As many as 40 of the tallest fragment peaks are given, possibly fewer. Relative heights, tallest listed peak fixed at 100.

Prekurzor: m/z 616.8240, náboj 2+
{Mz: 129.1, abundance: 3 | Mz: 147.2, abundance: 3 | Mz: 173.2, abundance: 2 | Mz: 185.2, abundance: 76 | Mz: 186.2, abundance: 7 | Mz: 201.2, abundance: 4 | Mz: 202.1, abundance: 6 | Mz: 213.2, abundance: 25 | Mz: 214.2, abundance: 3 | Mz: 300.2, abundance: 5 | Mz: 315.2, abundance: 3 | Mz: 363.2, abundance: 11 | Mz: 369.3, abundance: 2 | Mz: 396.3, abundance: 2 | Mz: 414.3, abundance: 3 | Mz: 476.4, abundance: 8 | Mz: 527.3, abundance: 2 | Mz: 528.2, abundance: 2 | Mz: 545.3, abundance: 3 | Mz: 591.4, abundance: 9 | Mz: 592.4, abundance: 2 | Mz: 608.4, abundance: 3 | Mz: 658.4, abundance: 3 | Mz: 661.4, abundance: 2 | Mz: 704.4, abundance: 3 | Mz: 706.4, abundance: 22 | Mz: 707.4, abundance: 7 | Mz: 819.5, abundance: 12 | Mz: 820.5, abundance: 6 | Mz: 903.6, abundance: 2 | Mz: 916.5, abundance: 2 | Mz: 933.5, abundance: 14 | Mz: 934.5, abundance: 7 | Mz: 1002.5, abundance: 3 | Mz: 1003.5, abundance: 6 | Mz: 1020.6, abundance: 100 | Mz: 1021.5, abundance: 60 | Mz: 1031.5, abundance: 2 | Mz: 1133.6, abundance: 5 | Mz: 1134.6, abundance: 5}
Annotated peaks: 147.2 (y(1)); 363.2 (y(3)); 476.4 (y(4)); 591.4 (y(5)); 706.4 (y(6)); 819.5 (y(7)); 933.5 (y(8)); 1020.6 (y(9)); 1133.6 (y(10)); 213.2 (b(2)); 300.2 (b(3)); 414.3 (b(4)); 527.3 (b(5)); 129.1 (y(1)-H2O); 916.5 (y(8)-NH3); 1002.5 (y(9)-H2O); 1003.5 (y(9)-NH3); 396.3 (b(4)-H2O); 185.2 (a(2)); 592.4 (y(5) isotope); 707.4 (y(6) isotope); 820.5 (y(7) isotope); 934.5 (y(8) isotope); 1021.5 (y(9) isotope); 1134.6 (y(10) isotope)
Interpretation: VISNIDDLSEK
Probability: 0.99
Next best: none in contention
Chemical formula: C52H89N13O21
Precursor error: +3.1 ppm
Share of listed intensity explained: 90%
Source protein: Thermosome (Nmar_1577, A9A5Z5)
Neutral mass: 1231.633 Da
Order not shown by the fragments: S9-E10

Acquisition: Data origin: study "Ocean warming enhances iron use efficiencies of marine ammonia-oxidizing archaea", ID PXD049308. Source species: Nitrosopumilus maritimus SCM1. Sample conditions: strain: SCM1; material: whole cells; medium: trace metal clean medium with 1 mM ammonia. The proteins were cleaved with trypsin. Data acquired on Orbitrap Fusion. Fragment m/z values are accurate only to about 0.5.